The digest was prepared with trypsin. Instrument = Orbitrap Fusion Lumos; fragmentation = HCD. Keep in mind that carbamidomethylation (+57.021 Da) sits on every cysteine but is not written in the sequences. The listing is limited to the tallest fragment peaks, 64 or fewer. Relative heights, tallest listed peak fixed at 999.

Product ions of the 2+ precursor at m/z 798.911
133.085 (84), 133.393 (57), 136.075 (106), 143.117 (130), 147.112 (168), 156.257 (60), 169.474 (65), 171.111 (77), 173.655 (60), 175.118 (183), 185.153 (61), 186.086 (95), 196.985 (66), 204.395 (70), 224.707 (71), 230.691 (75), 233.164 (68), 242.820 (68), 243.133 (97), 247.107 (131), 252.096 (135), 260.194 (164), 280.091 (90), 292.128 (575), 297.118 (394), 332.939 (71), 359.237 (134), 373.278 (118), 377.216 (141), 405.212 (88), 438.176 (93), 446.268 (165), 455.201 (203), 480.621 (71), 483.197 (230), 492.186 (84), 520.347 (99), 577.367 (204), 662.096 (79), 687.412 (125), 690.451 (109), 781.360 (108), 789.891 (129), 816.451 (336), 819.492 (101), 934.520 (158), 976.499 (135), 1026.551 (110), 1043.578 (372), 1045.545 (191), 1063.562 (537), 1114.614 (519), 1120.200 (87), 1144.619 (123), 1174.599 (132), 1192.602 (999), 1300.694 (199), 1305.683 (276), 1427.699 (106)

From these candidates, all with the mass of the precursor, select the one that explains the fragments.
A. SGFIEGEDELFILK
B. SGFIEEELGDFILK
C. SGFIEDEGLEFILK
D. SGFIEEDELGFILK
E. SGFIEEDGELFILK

D. b and y ions with a match: 9 for A, 10 for B, 10 for C, 13 for D and 11 for E.

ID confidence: 99%
Assignments: 147.112: y1; 260.194: y2; 373.278: y3; 520.347: y4; 577.367: y5; 690.451: y6; 819.492: y7; 934.520: y8; 1063.562: y9; 1192.602: y10; 1305.683: y11; 292.128: b3; 405.212: b4; 1045.545: y9-H2O; 1174.599: y10-H2O; 377.216: a4; 143.117: int LG-CO; 171.111: int LG; 243.133: int IE